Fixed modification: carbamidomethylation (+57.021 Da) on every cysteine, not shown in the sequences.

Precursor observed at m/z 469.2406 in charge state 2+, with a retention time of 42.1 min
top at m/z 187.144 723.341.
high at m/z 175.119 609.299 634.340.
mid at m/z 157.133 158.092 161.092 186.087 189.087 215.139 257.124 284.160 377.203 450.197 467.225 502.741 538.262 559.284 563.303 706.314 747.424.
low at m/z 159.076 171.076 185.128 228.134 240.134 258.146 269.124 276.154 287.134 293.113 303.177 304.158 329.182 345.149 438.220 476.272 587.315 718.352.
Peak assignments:
158.092  y1-NH3
175.119  y1
186.087  internal-NA
187.144  a2
215.139  b2
228.134  internal-LN
257.124  internal-NAA
287.134  y2-NH3
293.113  internal-YE
304.158  y2
329.182  b3
450.197  y3-NH3
467.225  y3
538.262  y4
609.299  y5
706.314  y6-NH3
723.341  y6
ID: TLNAAYER (0.99)
Modified residues: none | Calculated mass: 936.4665 Da | Matched intensity: 69% | Cleavages seen: 6 of 7 | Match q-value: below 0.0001 | Source protein: Helicase ATP-binding domain-containing protein (SPO1233, Q5LU25) | Protein positions: 954-961 | Organism: Ruegeria pomeroyi | Residues the ladder does not order: T1-L2
Probable second peptide in the scan: STIASVTEK, charge 2, m/z 468.26; its peaks: b2 189.087, y2 276.154, y3 377.203, y4 476.272, y5 563.303, y6 634.340, y7 747.424

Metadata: Species listed for the study: Alteromonas macleodii and Ruegeria pomeroyi DSS-3. Conditions of this sample: strain: DSS-3; material: cells; medium: acetate. Enzyme used for proteolysis: trypsin. The mass spectrometer was Orbitrap Fusion.